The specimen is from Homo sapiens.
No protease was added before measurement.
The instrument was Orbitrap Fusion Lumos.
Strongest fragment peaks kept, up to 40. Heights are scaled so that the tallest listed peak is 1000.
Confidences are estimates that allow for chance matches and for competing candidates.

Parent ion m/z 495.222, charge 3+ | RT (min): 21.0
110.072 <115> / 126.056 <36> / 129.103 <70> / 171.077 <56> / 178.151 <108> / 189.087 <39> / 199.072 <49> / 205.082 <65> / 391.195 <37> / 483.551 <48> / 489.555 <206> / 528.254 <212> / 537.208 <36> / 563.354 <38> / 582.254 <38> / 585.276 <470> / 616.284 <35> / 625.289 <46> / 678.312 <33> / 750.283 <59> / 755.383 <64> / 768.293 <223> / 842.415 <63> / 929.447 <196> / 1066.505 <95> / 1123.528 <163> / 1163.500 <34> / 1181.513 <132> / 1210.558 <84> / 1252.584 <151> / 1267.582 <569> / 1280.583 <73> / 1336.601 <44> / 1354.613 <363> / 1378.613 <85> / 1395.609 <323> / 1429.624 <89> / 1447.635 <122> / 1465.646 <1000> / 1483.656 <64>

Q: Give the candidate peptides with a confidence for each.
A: ESGSGHSSGLGHRES (99%)

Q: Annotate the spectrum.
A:
- immonium H, 110.072
- a2+, 189.087
- b2-H2O+, 199.072
- y3+, 391.195
- y4+, 528.254
- b6-H2O+, 537.208
- y5+, 585.276
- b13-H2O++, 616.284
- b13++, 625.289
- y7+, 755.383
- b9-H2O+, 768.293
- y8+, 842.415
- y9+, 929.447
- y10+, 1066.505
- y11+, 1123.528
- y12+, 1210.558
- y13+, 1267.582
- y14-H2O+, 1336.601
- y14+, 1354.613
- b14+, 1378.613
- prec+, 1483.656